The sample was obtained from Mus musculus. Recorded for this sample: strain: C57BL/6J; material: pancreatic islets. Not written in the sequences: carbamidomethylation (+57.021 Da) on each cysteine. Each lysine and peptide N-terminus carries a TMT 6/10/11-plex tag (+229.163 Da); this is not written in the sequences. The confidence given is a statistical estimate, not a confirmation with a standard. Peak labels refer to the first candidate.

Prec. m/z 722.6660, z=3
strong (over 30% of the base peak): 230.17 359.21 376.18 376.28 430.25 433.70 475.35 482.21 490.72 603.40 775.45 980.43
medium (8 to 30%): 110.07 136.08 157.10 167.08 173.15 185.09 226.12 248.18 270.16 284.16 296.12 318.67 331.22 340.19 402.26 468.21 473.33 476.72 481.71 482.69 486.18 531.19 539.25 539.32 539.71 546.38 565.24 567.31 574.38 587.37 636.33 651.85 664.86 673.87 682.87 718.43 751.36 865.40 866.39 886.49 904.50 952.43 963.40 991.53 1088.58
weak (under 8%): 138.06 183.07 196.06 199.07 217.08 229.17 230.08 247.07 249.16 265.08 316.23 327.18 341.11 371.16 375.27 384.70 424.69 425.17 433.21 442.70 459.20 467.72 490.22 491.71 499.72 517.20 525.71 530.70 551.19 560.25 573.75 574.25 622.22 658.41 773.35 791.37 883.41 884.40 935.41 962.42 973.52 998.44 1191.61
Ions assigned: 376.28 y1, 475.35 y2, 546.38 y3, 603.40 y4, 718.43 y5, 775.45 y6, 904.50 y7, 991.53 y8, 1088.58 y9, 359.21 b1, 430.25 b2, 567.31 b3, 284.16 b3(2+), 425.17 b5(2+), 482.69 b6(2+), 539.71 b7(2+), 886.49 y7-18, 973.52 y8-18, 636.33 b4-98, 318.67 b4-98(2+), 751.36 b5-98, 376.18 b5-98(2+), 866.39 b6-98, 433.70 b6-98(2+), 980.43 b7-98, 490.72 b7-98(2+), 530.70 b7-18(2+), 531.19 b7-17(2+), 539.25 b8-98(2+), 331.22 a1, 402.26 a2, 539.32 a3, 157.10 PS-28 internal, 167.08 PS-18 internal, 185.09 PS internal, 199.07 SE-18 internal, 217.08 SE internal, 230.08 DN internal, 371.16 PSEG internal, 486.18 PSEGD internal, 110.07 imm(H), 230.17 tag ion
Top hit: EAHS(+79.97)DDNPSEGDGAVK (99%)
Formula: C80[13C]8H139N22[15N]2O37P; Calculated mass: 2164.9680 Da; Protein match: Rho guanine nucleotide exchange factor 12 (Arhgef12, Q8R4H2); Protein positions: 1386-1401; Order not fixed by the main ion series: S4-D5